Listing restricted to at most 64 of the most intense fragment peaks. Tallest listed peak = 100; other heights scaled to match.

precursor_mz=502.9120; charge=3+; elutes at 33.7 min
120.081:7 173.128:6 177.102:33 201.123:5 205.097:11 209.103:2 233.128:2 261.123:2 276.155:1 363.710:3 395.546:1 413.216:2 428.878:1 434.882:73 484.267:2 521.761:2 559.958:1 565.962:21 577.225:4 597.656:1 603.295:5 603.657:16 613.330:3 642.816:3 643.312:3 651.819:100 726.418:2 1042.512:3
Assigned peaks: 651.819: y11^2+ | 434.882: y11^3+ | 177.102: a2 | 205.097: b2 | 120.081: imm. F | 173.128: int(LS-CO) | 201.123: int(LS) | 603.295: y10^2+ | 577.225: int(PYNSD) | 363.710: y6^2+ | 643.312: y11-NH3^2+ | 613.330: y5 | 1042.512: y9 | 642.816: y11-H2O^2+ | 233.128: int(PY-CO) | 521.761: y9^2+ | 261.123: int(PY) | 413.216: y3 | 726.418: y6 | 276.155: y2
Interpretation: GFPYNSDLSIHEK - 99%
Modified residues: none; Chemical formula: C68H99N17O22; Mass error: -0.6 ppm; Matched intensity: 85%; Bond coverage: 7 of 12; Measured neutral mass: 1505.714 Da

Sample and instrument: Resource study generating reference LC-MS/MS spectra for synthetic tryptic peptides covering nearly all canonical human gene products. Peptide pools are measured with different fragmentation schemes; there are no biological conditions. Sample details: run type: standard. Fragmentation mode: HCD. Sample: chemically synthesised peptides.